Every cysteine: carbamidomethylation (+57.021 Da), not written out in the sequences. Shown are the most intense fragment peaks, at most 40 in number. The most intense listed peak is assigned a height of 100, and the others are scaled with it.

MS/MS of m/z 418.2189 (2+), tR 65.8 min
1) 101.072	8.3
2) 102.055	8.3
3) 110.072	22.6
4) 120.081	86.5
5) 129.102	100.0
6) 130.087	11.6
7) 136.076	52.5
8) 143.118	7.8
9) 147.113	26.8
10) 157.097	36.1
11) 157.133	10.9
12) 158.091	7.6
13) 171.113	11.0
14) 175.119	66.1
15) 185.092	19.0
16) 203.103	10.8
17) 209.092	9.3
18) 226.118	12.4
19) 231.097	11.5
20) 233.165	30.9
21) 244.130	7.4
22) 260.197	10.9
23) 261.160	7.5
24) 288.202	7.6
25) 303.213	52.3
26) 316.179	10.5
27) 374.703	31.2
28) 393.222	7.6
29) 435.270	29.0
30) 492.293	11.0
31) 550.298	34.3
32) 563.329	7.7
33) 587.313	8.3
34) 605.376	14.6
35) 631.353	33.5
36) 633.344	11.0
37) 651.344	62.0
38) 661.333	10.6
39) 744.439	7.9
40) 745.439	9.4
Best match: SPTDFIR, probability 0.99
Mods: none
Chemical formula: C37H58N10O12
Calculated mass: 834.4236 Da
Protein: Monocyte to macrophage differentiation factor (Mmd, Q9CQY7)
Position in protein: 230-236
Protein's organism: Mus musculus
Neutral mass: 834.423 Da
Order not fixed by the main ion series: none
Labelled peaks:
1) 101.072	8.3 "?"
2) 102.055	8.3 "?"
3) 110.072	22.6 "?"
4) 120.081	86.5 "imm. F"
5) 129.102	100.0 "?"
6) 130.087	11.6 "?"
7) 136.076	52.5 "?"
8) 143.118	7.8 "?"
9) 147.113	26.8 "?"
10) 157.097	36.1 "a2"
11) 157.133	10.9 "?"
12) 158.091	7.6 "y1-NH3"
13) 171.113	11.0 "?"
14) 175.119	66.1 "y1"
15) 185.092	19.0 "b2"
16) 203.103	10.8 "?"
17) 209.092	9.3 "?"
18) 226.118	12.4 "?"
19) 231.097	11.5 "?"
20) 233.165	30.9 "int FI-CO"
21) 244.130	7.4 "?"
22) 260.197	10.9 "?"
23) 261.160	7.5 "int FI"
24) 288.202	7.6 "y2"
25) 303.213	52.3 "?"
26) 316.179	10.5 "?"
27) 374.703	31.2 "y6(2+)"
28) 393.222	7.6 "?"
29) 435.270	29.0 "y3"
30) 492.293	11.0 "?"
31) 550.298	34.3 "y4"
32) 563.329	7.7 "?"
33) 587.313	8.3 "?"
34) 605.376	14.6 "?"
35) 631.353	33.5 "?"
36) 633.344	11.0 "?"
37) 651.344	62.0 "y5"
38) 661.333	10.6 "?"
39) 744.439	7.9 "?"
40) 745.439	9.4 "?"

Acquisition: Sample organism: Mus musculus. The sample: genotype: wild type; material: intestine; extract: integral membrane fraction (carbonate-extracted); time: adult. Protease used: trypsin.